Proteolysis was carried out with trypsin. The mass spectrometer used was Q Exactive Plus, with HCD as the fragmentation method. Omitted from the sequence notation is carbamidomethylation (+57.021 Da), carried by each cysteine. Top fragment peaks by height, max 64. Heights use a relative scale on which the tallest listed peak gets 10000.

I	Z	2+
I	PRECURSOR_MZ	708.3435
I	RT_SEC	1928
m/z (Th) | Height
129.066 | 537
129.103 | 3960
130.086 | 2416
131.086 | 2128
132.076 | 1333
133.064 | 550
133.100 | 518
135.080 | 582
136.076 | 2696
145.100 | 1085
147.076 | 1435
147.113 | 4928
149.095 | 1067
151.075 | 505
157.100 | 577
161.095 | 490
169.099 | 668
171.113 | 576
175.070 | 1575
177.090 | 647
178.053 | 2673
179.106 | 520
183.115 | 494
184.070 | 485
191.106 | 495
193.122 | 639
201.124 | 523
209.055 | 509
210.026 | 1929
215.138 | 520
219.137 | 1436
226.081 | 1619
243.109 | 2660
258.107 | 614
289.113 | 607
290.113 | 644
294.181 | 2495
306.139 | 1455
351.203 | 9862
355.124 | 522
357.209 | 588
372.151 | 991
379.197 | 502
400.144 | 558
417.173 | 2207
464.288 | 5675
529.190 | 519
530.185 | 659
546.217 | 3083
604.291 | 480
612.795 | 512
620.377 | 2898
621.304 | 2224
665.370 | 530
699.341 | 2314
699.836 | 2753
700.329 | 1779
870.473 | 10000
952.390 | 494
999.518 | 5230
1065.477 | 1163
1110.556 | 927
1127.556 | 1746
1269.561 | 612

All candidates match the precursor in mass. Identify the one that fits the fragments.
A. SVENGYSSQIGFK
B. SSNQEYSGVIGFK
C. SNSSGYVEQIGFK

The answer is B.

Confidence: secure, 99%
Explained peaks:
147.113  y1
294.181  y2
351.203  y3
464.288  y4
620.377  y6
870.473  y8
999.518  y9
1127.556  y10
621.304  y11(2+)
175.070  b2
289.113  b3
417.173  b4
546.217  b5
952.390  b9
1065.477  b10
1269.561  b12
129.103  y1-18
130.086  y1-17
1110.556  y10-17
612.795  y11-17(2+)
400.144  b4-17
529.190  b5-17
147.076  a2
699.341  prec-18(2+)
699.836  prec-17(2+)
171.113  int(IG)
243.109  int(NQ)
258.107  int(QE)
372.151  int(NQE)
136.076  imm(Y)